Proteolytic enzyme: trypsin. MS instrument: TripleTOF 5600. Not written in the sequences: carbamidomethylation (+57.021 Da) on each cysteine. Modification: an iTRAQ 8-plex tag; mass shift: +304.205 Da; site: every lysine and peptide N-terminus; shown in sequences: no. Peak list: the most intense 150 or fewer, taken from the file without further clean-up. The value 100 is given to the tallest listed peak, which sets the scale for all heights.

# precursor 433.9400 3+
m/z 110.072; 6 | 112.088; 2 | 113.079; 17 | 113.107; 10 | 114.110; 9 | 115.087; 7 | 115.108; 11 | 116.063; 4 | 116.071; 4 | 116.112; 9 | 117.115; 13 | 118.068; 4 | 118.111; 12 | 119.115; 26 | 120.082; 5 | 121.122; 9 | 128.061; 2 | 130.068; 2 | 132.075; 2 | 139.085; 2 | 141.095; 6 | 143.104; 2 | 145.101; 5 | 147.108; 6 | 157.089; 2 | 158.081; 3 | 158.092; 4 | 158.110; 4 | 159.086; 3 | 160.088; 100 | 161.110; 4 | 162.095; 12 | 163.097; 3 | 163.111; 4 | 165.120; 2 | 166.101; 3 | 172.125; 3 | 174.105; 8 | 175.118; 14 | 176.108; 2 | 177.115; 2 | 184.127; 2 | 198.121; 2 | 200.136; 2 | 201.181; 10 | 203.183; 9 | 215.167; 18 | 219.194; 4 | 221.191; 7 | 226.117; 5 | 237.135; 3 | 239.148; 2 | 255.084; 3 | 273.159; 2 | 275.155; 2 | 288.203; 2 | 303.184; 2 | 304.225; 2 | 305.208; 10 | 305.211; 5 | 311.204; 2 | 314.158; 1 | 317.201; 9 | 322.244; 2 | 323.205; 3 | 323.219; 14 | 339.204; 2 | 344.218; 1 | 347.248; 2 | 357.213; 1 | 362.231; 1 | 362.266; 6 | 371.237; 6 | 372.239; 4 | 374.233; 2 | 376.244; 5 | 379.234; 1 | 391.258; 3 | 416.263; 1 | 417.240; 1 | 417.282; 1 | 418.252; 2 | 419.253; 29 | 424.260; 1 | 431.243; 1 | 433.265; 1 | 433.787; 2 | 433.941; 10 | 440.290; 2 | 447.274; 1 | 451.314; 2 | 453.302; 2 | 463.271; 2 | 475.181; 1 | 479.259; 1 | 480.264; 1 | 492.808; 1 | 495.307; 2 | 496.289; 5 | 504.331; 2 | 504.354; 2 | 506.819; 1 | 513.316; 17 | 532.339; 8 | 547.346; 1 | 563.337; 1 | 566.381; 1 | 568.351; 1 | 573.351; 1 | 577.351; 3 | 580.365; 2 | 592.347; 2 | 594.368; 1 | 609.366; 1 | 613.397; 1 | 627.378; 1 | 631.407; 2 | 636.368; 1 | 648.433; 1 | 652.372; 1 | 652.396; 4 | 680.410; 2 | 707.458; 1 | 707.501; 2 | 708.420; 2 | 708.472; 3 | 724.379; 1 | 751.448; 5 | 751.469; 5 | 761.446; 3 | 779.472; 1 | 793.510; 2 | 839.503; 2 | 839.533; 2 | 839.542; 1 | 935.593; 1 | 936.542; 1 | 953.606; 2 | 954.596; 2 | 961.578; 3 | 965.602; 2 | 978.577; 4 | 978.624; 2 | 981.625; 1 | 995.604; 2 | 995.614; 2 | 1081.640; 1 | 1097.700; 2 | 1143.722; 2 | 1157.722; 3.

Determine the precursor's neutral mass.
The calculation (m/z − 1.00728) × 3 returns 1298.798 Da.

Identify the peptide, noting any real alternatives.
NIVRPQLR 0.99

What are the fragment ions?
112.088 [immonium R-NH3], 113.107 [reporter], 114.110 [reporter], 115.108 [reporter], 116.112 [reporter], 117.115 [reporter], 118.111 [reporter], 119.115 [reporter], 121.122 [reporter], 158.092 [y1-NH3], 175.118 [y1], 288.203 [y2], 305.211 [tag ion], 391.258 [a1], 416.263 [y3], 419.253 [b1], 433.941 [parent+++], 495.307 [y4-H2O], 496.289 [y4-NH3], 504.354 [a2], 506.819 [b6++], 513.316 [y4], 532.339 [b2], 613.397 [b3-H2O], 631.407 [b3], 652.396 [y5-NH3], 751.448 [y6-NH3], 995.604 [b6-NH3]

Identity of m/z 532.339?
The ion b2 accounts for m/z 532.339: the first 2 residues (NI), charge 1+.